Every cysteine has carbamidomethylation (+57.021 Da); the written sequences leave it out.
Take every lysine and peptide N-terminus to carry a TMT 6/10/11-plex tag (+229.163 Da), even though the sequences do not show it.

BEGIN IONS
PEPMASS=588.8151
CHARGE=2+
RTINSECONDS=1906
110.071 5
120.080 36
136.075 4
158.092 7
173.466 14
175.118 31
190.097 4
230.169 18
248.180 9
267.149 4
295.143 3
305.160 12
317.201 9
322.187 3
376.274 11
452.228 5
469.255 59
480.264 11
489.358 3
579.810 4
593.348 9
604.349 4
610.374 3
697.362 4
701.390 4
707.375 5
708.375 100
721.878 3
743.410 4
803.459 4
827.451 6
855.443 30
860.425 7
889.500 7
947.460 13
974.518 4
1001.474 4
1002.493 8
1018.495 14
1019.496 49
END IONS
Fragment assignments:
175.118 → y1 +R
322.187 → y2 +F
469.255 → y3 +F
697.362 → y5 +LD
860.425 → y6 +Y
317.201 → b1 +S
480.264 → b2 +Y
593.348 → b3 +L
708.375 → b4 +D
855.443 → b5 +F
158.092 → y1-NH3
305.160 → y2-NH3
452.228 → y3-NH3
827.451 → a5
579.810 → prec-H2O++
267.149 → int FF-CO
295.143 → int FF
120.080 → imm F
136.075 → imm Y
230.169 → cleaved tag
Leading candidate: SYLDFFR, 99%
Monoisotopic mass: 1175.6178 Da
Cleavages seen: 6 of 6
Protein match: Major facilitator superfamily (MFS) profile domain-containing protein (CTHT_0057310, G0SCI1)
Protein positions: 272-278

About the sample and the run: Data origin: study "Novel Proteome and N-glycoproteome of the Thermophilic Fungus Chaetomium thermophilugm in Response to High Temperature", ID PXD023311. The sample analysed here came from Thermochaetoides thermophila. Experimental condition: strain: CGMCC 3.17990; material: mycelium; medium: CCM medium; time: 3 days growth; temperature: 30, 50 and 55 °C mixed in one TMT set; fraction: 4. Digestion of the proteins employed trypsin. Instrument used: Q Exactive Plus. Fragmentation used: HCD.